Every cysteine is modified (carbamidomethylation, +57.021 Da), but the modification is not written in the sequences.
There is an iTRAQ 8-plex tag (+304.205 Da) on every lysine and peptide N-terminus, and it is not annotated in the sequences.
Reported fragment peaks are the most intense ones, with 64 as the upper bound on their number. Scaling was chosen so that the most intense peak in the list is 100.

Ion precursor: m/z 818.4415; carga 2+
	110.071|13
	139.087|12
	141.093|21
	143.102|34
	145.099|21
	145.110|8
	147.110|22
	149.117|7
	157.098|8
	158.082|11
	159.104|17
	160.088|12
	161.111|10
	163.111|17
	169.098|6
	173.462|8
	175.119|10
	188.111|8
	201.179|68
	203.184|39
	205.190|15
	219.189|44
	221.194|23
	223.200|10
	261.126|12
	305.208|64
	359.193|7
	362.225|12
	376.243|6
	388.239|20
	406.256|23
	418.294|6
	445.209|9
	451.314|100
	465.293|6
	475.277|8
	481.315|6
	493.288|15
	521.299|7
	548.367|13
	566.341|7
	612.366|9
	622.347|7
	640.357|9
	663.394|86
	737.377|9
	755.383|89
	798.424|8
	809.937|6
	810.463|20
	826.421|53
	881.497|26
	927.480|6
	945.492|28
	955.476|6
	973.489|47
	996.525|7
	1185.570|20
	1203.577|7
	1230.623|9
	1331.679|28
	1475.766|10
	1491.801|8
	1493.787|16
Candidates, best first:
#1 TSFDAFPDK [99%]
Chemical formula: C61[13C]14H114N16[15N]2O22
Calculated monoisotopic mass: 1634.8765 Da
Precursor error: -4.9 ppm
Share of listed intensity explained: 46%
Bonds covered: 8 of 8
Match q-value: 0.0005
Neutral mass: 1634.868 Da
Order not fixed by the main ion series: none
Ion assignments: 406.26 is b1 | 451.31 is y1 | 465.29 is a2 | 475.28 is b2-H2O | 493.29 is b2 | 566.34 is y2 | 612.37 is a3 | 622.35 is b3-H2O | 640.36 is b3 | 663.39 is y3 | 737.38 is b4-H2O | 755.38 is b4 | 798.42 is a5 | 810.46 is y4 | 826.42 is b5 | 881.50 is y5 | 945.49 is a6 | 955.48 is b6-H2O | 973.49 is b6 | 996.53 is y6 | 1185.57 is b8 | 1230.62 is y8

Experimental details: The material is from Sus scrofa domesticus. Weaned piglets were fed a control diet (1.31% lysine), a lysine-deficient diet (0.83%), or a lysine-deficient diet followed by rescue with the control level, to test whether satellite cells and the mTORC1 pathway mediate lysine-driven muscle growth. Longissimus dorsi muscle from day 28 was analysed by 8-plex iTRAQ proteomics, with the three diet groups multiplexed in each run. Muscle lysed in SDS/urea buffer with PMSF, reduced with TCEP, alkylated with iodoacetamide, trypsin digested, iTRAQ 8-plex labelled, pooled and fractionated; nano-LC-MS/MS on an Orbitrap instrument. Enzyme: trypsin. Spectra were acquired by HCD fragmentation; the instrument was Orbitrap Fusion.